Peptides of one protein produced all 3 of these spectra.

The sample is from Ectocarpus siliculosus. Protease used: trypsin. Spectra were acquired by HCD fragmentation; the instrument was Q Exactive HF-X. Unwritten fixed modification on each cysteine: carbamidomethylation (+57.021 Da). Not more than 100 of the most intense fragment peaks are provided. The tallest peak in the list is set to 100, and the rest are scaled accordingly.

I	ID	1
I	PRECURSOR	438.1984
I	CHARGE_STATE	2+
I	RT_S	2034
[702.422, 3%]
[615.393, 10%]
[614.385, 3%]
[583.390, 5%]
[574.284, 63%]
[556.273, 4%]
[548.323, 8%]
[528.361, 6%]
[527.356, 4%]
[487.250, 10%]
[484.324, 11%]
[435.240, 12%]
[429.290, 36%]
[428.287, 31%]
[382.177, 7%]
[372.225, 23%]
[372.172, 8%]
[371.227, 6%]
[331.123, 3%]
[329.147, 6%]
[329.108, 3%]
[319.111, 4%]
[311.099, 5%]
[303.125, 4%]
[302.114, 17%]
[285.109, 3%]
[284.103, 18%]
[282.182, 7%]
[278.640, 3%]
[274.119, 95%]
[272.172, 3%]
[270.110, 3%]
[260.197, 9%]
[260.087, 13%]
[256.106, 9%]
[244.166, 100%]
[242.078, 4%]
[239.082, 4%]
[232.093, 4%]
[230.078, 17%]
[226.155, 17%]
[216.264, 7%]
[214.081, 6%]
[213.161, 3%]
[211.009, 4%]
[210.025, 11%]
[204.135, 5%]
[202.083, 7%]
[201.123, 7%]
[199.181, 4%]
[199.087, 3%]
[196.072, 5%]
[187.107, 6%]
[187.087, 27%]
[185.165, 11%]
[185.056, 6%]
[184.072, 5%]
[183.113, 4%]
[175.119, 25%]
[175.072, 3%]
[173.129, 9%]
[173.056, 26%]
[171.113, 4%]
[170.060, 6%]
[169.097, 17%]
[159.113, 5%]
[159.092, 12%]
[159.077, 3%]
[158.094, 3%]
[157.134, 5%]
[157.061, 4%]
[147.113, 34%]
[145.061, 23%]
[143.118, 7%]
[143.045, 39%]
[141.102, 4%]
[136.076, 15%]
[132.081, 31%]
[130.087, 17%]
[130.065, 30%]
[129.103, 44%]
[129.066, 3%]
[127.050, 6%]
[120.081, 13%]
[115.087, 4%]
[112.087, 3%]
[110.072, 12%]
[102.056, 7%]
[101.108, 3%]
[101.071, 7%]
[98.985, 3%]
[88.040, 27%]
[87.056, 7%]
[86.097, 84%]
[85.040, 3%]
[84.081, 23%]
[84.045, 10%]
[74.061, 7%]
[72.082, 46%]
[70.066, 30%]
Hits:
* DWSDGAPK: 0.98
Matched peaks: 147.11 y1 +K, 244.17 y2 +P, 372.23 y4 +GA, 487.25 y5 +D, 574.28 y6 +S, 302.11 b2 +DW, 129.10 y1-H2O, 130.09 y1-NH3, 226.16 y2-H2O, 556.27 y6-H2O, 278.64 y6-H2O++, 372.17 y7-NH3++, 284.10 b2-H2O, 88.04 a1, 274.12 a2, 242.08 int. SDG-H2O, 260.09 int. SDG, 331.12 int. SDGA, 70.07 immonium P, 84.08 immonium K-NH3, 101.11 immonium K, 159.09 immonium W

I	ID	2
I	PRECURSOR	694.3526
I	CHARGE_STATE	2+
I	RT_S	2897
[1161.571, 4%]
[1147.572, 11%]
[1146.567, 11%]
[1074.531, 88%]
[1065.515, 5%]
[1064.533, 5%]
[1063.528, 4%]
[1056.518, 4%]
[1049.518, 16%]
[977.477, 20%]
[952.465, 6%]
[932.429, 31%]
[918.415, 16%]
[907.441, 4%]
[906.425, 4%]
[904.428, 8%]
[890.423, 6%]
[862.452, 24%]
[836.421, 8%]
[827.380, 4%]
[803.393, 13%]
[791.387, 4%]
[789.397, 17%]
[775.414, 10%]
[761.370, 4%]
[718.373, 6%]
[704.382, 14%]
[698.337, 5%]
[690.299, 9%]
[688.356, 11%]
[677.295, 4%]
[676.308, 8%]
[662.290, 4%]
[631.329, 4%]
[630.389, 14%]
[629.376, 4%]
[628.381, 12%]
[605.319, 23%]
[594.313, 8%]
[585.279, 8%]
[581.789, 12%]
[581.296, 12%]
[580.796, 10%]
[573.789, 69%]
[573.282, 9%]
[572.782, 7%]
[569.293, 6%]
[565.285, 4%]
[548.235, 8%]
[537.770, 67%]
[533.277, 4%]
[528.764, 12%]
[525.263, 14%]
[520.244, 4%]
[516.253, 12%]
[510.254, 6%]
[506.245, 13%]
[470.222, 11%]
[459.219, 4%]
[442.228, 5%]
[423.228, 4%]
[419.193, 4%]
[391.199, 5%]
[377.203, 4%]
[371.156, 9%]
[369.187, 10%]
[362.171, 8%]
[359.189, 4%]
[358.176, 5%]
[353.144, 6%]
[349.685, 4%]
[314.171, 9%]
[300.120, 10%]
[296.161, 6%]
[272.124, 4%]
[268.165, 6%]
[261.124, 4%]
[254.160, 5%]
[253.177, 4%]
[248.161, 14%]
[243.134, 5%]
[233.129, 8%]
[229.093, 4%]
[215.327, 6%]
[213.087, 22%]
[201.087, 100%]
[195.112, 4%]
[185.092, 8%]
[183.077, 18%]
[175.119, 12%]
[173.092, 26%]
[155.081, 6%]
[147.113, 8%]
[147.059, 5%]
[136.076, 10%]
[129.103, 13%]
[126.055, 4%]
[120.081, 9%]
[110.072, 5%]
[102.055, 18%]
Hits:
* EALPDSAVVEETK: 0.99
Matched peaks: 147.11 y1 +K, 248.16 y2 +T, 377.20 y3 +E, 506.25 y4 +E, 605.32 y5 +V, 704.38 y6 +V, 775.41 y7 +A, 862.45 y8 +S, 977.48 y9 +D, 1074.53 y10 +P, 537.77 y10++, 594.31 y11++ +L, 201.09 b2 +EA, 314.17 b3 +L, 129.10 y1-H2O, 359.19 y3-H2O, 1056.52 y10-H2O, 528.76 y10-H2O++, 183.08 b2-H2O, 296.16 b3-H2O, 102.06 a1, 173.09 a2, 185.09 int. PD-CO, 213.09 int. PD, 300.12 int. PDS, 371.16 int. PDSA, 470.22 int. PDSAV, 569.29 int. PDSAVV

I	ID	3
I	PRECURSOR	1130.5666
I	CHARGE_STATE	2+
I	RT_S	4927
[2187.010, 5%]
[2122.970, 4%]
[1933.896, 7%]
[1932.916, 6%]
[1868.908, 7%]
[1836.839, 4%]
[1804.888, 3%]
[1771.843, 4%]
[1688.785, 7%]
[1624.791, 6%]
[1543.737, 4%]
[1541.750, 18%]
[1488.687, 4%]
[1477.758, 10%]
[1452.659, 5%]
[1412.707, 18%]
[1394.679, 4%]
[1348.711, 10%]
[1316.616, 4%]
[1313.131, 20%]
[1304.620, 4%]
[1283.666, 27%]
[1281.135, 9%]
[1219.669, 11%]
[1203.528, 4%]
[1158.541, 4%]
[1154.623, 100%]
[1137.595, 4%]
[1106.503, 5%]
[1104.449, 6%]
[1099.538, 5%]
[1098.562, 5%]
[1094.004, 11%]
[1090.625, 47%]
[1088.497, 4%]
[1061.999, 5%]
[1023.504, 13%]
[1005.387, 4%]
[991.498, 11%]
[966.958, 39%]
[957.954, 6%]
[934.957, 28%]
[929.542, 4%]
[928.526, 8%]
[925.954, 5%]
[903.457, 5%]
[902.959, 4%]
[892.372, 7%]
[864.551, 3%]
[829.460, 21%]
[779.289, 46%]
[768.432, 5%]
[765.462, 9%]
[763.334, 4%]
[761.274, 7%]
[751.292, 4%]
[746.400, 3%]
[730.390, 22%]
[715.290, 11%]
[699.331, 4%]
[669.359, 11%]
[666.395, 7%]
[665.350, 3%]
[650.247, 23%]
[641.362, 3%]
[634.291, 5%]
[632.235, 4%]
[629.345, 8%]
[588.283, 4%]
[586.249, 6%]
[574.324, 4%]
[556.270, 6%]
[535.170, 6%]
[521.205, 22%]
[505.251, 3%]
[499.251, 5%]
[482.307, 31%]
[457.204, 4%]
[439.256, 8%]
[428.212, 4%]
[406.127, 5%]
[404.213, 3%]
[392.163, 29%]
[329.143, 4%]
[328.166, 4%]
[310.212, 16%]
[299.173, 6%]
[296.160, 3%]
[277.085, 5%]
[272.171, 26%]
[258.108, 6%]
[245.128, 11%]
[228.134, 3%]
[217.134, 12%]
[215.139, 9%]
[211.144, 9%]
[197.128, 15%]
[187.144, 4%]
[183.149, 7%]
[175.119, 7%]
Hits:
* ITLPFM[Oxidation]EEEPEVVTM[Oxidation]PIPR: 0.99
Matched peaks: 175.12 y1 +R, 272.17 y2 +P, 482.31 y4 +PI, 629.35 y5 +M[Oxidation], 730.39 y6 +T, 829.46 y7 +V, 928.53 y8 +V, 1154.62 y10 +PE, 1283.67 y11 +E, 1412.71 y12 +E, 1541.75 y13 +E, 1688.79 y14 +M[Oxidation], 1932.92 y16 +PF, 966.96 y16++, 1023.50 y17++ +L, 215.14 b2 +IT, 1106.50 b9, 666.40 y6-CH4SO, 765.46 y7-CH4SO, 1090.63 y10-CH4SO, 1137.60 y10-NH3, 1219.67 y11-CH4SO, 1348.71 y12-CH4SO, 1477.76 y13-CH4SO, 1624.79 y14-CH4SO, 1868.91 y16-CH4SO, 934.96 y16-CH4SO++, 957.95 y16-H2O++, 991.50 y17-CH4SO++, 197.13 b2-H2O, 310.21 b3-H2O, 1088.50 b9-H2O, 187.14 a2, 1098.56 precursor-CH4SO++, 183.15 int. LP-CO, 211.14 int. LP, 217.13 int. PF-CO, 245.13 int. PF, 277.09 int. M[Oxidation]E, 392.16 int. PFM[Oxidation], 406.13 int. M[Oxidation]EE, 505.25 int. LPFM[Oxidation], 521.21 int. PFM[Oxidation]E, 535.17 int. M[Oxidation]EEE, 650.25 int. PFM[Oxidation]EE, 779.29 int. PFM[Oxidation]EEE
Probably mixed in: AVQEAGLVPIVEPEILMDGDHNM[Oxidation]ATTAAVQEK [z=3] - 299.17 b3, 404.21 y3, 428.21 b4, 499.25 b5, 556.27 b6, 669.36 b7, 746.40 y7, 2187.01 y20

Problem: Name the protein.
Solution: Alb3 homolog, thylakoidal inner membrane insertase (Alb3, D8LUC7).

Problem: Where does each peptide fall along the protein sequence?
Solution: DWSDGAPK (259-266), ITLPFMEEEPEVVTMPIPR (368-386), EALPDSAVVEETK (387-399).

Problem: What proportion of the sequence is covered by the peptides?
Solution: 40 of its 449 residues (9%).